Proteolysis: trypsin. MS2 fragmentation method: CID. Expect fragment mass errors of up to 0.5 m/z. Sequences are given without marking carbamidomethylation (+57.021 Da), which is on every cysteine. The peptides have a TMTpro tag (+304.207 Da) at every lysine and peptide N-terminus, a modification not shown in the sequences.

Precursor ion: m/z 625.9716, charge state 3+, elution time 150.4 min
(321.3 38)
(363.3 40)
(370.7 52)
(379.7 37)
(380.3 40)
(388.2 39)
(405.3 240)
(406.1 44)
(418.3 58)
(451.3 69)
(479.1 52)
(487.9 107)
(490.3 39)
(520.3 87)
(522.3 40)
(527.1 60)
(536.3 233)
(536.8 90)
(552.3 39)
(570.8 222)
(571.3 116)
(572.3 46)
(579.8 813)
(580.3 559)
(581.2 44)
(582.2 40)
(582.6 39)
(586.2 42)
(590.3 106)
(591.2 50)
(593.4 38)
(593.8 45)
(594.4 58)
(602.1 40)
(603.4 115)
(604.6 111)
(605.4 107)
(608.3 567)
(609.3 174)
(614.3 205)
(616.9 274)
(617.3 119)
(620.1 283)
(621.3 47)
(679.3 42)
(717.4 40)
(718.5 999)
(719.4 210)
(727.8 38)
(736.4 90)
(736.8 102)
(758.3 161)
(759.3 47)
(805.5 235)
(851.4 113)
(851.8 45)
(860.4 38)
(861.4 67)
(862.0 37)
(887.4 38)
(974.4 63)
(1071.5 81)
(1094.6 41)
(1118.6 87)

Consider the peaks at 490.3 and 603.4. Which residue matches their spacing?
gap=113.1; residue=leucine or isoleucine (L/I); residue mass=113.1

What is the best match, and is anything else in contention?
  QGLDSPSEHTDTER (0.99)

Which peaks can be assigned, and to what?
405.3 y3, 520.3 y4, 758.3 y6, 379.7 y6 2+, 887.4 y7, 974.4 y8, 487.9 y8 2+, 1071.5 y9, 536.3 y9 2+, 579.8 y10 2+, 490.3 b2, 603.4 b3, 718.5 b4, 805.5 b5, 1118.6 b8, 736.8 b11 2+, 851.4 b13 2+, 388.2 y3-NH3, 570.8 y10-H2O 2+, 406.1 y3 isotope, 719.4 b4 isotope, 759.3 y6 isotope

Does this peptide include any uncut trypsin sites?
No.

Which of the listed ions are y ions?
y3, y4, y6, y7, y8, y9 and y10.

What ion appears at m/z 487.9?
The m/z 487.9 peak is y8 2+, meaning the last 8 residues (SEHTDTER), charge 2+.